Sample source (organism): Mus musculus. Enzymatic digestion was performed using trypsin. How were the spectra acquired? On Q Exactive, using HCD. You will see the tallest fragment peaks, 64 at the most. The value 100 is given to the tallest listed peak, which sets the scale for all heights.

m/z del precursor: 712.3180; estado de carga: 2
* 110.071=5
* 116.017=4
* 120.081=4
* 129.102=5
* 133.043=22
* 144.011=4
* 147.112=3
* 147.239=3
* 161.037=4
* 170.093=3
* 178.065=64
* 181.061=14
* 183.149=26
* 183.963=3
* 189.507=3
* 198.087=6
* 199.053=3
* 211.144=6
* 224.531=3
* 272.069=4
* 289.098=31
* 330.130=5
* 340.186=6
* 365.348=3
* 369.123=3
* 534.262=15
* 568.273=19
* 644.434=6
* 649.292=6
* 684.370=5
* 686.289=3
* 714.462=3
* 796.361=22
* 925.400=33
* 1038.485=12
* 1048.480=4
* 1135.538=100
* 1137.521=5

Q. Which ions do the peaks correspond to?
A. 120.081 -> immonium F; 133.043 -> a1; 183.149 -> internal PI-CO; 211.144 -> internal PI; 272.069 -> b2-NH3; 289.098 -> b2; 340.186 -> internal PIE; 369.123 -> b3-NH3; 534.262 -> y5; 568.273 -> y10^2+; 649.292 -> y6; 796.361 -> y7; 925.400 -> y8; 1038.485 -> y9; 1135.538 -> y10

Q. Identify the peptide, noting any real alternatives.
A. C(cam)QPIEFDSTGNR (99%)